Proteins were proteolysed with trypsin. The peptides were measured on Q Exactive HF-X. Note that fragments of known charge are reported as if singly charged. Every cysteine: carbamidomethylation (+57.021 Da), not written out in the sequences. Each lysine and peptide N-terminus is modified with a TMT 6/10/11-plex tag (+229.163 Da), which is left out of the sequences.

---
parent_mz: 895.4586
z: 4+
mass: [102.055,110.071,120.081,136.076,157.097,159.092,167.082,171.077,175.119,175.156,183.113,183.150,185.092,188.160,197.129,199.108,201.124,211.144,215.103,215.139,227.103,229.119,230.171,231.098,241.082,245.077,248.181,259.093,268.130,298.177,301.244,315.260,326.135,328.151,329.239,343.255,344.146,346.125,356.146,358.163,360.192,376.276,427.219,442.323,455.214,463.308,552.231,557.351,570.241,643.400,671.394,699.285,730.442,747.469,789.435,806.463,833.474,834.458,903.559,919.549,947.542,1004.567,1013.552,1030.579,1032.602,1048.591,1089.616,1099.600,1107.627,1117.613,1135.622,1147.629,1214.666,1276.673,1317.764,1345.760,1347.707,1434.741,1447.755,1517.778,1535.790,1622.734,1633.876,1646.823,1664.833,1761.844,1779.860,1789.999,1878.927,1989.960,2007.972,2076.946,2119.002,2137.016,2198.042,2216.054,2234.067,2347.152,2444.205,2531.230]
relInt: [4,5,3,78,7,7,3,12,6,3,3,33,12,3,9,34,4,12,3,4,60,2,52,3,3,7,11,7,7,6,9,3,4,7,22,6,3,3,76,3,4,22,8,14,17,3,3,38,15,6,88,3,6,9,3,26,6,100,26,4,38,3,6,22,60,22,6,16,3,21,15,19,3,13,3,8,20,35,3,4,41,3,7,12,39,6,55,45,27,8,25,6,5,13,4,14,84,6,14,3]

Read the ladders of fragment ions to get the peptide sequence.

The 4+ precursor ion, m/z 895.4586, has neutral mass 3577.805 Da.

We read the y series from the C-terminus, starting from water plus a proton (19.018):
y1 376.276: +357.258 = K(+229.16)
y(n) 747.469: +371.193 = a gap (residues unknown)
y(n) 903.559: +156.090 = possibly R, or G + V (order not shown)
y(n) 1032.602: +129.043 = E
y(n) 1147.629: +115.027 = D
y(n) 1276.673: +129.044 = E
y(n) 1347.707: +71.034 = A
y(n) 1434.741: +87.034 = S
y(n) 1535.790: +101.049 = T
y(n) 1664.833: +129.043 = E
y(n) 1779.860: +115.027 = D
y(n) 1878.927: +99.067 = V
y(n) 2007.972: +129.045 = E
y(n) 2137.016: +129.044 = E
y(n) 2234.067: +97.051 = P
y(n) 2347.152: +113.085 = L/I
y(n) 2444.205: +97.053 = P
y(n) 2531.230: +87.025 = S
Remaining mass between the last y ion and MH+: 1047.58 = a gap (residues unknown)

Reading the b ions from the N-terminus, with a proton (1.007) as the start:
b1 329.239: +328.232 = V with the terminal +229.16
b2 442.323: +113.084 = L/I
b3 557.351: +115.028 = D
b4 671.394: +114.043 = N
b5 834.458: +163.064 = Y
b6 947.542: +113.084 = L/I
b7 1048.591: +101.049 = T
b8 1135.622: +87.031 = S
b10 1345.760: +210.138 = possibly L/I + P (order not shown)

Sequence with mass gaps: VLDNYLTSPLPEEVDETSAEDE<156.090><371.193>K. L stands for leucine or isoleucine, which have the same mass.

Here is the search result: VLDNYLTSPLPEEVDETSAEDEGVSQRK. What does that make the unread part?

156.090 Da is GV, whose residues add up to 156.090.
371.193 Da is SQR, whose residues add up to 371.192.
Total: 3577.804 Da calculated, 3577.805 Da from the precursor.

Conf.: confident, 99%
Identified fragments: y(1) = 376.276 | y(4) = 747.469 | y(6) = 903.559 | y(7) = 1032.602 | y(8) = 1147.629 | y(9) = 1276.673 | y(10) = 1347.707 | y(11) = 1434.741 | y(12) = 1535.790 | y(13) = 1664.833 | y(14) = 1779.860 | y(15) = 1878.927 | y(16) = 2007.972 | y(17) = 2137.016 | y(18) = 2234.067 | y(19) = 2347.152 | y(20) = 2444.205 | y(21) = 2531.230 | b(1) = 329.239 | b(2) = 442.323 | b(3) = 557.351 | b(4) = 671.394 | b(5) = 834.458 | b(6) = 947.542 | b(7) = 1048.591 | b(8) = 1135.622 | b(10) = 1345.760 | y(4)-NH3 = 730.442 | y(12)-H2O = 1517.778 | y(13)-H2O = 1646.823 | y(14)-H2O = 1761.844 | y(16)-H2O = 1989.960 | y(17)-H2O = 2119.002 | y(18)-H2O = 2216.054 | b(7)-H2O = 1030.579 | b(8)-H2O = 1117.613 | b(9)-H2O = 1214.666 | a(1) = 301.244 | a(4) = 643.400 | a(5) = 806.463 | a(6) = 919.549 | a(8) = 1107.627 | a(10) = 1317.764 | internal GV = 157.097 | internal SP-H2O = 167.082 | internal PL-CO = 183.150 | internal SP = 185.092 | internal LT-H2O = 197.129 | internal PE-CO = 199.108 | internal LD-CO = 201.124 | internal PL = 211.144 | internal VD = 215.103 | internal LT = 215.139 | internal PE = 227.103 | internal LD = 229.119 | internal ET = 231.098 | internal EE-H2O = 241.082 | internal DE = 245.077 | internal EE = 259.093 | internal SPL = 298.177 | internal EVD-H2O = 326.135 | internal EVD = 344.146 | internal DET = 346.125 | internal PEE = 356.146 | internal EEV = 358.163 | internal PEEV = 455.214 | internal PEEVD = 570.241 | internal PEEVDE = 699.285 | immonium E = 102.055 | immonium Y = 136.076 | tag ion = 230.171